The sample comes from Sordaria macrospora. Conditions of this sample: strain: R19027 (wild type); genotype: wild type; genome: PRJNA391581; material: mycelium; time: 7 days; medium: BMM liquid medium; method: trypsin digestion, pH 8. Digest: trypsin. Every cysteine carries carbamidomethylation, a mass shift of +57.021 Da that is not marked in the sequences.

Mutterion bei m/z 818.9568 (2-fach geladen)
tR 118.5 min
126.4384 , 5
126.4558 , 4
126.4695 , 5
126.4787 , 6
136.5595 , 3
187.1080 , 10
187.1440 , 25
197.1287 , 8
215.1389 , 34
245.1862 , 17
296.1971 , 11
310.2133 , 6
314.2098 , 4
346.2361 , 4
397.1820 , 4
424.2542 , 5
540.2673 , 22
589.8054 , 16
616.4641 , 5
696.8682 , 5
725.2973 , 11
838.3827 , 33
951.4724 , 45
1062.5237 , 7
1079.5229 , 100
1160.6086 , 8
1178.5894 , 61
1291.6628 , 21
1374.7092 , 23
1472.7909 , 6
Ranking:
1. DVMQNHLLQVLTLL (0.99)
Chemical formula: C73H125N19O21S | Theoretical neutral mass: 1635.9018 Da | Intensity explained: 88% | Protein's organism: Sordaria macrospora | Measured neutral mass: 1635.899 Da | Peptide ends: one end was not made by the enzyme | Residues the ladder does not order: D1-H6
Fragment ions:
126.4384 , 5 <?>
126.4558 , 4 <?>
126.4695 , 5 <?>
126.4787 , 6 <?>
136.5595 , 3 <?>
187.1080 , 10 <a_2>
187.1440 , 25 <int(LT-CO)>
197.1287 , 8 <int(LT-H2O)>
215.1389 , 34 <int(LT)>
245.1862 , 17 <y_2>
296.1971 , 11 <?>
310.2133 , 6 <?>
314.2098 , 4 <?>
346.2361 , 4 <y_3>
397.1820 , 4 <?>
424.2542 , 5 <?>
540.2673 , 22 <b_9^2+>
589.8054 , 16 <b_10^2+>
616.4641 , 5 <?>
696.8682 , 5 <b_12^2+>
725.2973 , 11 <b_6>
838.3827 , 33 <b_7>
951.4724 , 45 <b_8>
1062.5237 , 7 <b_9-NH3>
1079.5229 , 100 <b_9>
1160.6086 , 8 <b_10-H2O>
1178.5894 , 61 <b_10>
1291.6628 , 21 <b_11>
1374.7092 , 23 <b_12-H2O>
1472.7909 , 6 <?>